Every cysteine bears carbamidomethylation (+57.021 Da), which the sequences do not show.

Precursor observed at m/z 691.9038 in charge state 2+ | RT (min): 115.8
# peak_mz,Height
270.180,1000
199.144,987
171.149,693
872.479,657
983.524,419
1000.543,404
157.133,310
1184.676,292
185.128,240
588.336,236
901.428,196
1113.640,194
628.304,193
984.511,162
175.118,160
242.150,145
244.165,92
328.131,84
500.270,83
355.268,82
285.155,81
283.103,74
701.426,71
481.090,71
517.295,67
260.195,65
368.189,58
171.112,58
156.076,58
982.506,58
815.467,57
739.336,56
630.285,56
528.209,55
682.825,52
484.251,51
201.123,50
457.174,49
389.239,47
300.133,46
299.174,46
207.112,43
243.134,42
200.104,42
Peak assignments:
157.133,AI-CO internal
171.112,VA internal
171.149,a(2)
185.128,AI internal
199.144,b(2)
200.104,AQ internal
242.150,IQ internal
243.134,EL internal
260.195,y(2)
270.180,b(3)
285.155,GNI internal
299.174,IQG internal
389.239,y(3)
500.270,y(4)-NH3
517.295,y(4)
588.336,y(5)
701.426,y(6)
815.467,y(7)
872.479,y(8)
983.524,y(9)-NH3
1000.543,y(9)
1113.640,y(10)
1184.676,y(11)
First choice: VVAIQGNIAQELK (secure)
Chemical formula: C61H107N17O19
Theoretical neutral mass: 1381.7929 Da
Intensity explained: 78%
Taxon: Pseudomonas aeruginosa
Observed mass: 1381.793 Da
Stretches of unproven order: L12-K13

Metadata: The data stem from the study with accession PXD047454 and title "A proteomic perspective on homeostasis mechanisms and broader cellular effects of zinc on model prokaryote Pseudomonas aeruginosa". The sample was sourced from Pseudomonas aeruginosa PAO1. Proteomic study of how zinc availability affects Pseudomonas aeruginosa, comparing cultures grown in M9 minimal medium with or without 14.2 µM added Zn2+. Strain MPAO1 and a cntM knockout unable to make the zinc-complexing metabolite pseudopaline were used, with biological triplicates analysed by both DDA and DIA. Sample details: material: cells; medium: M9 minimal medium; time: 16 h (mid-log phase). Proteolysis: trypsin. Spectra were acquired on Q Exactive.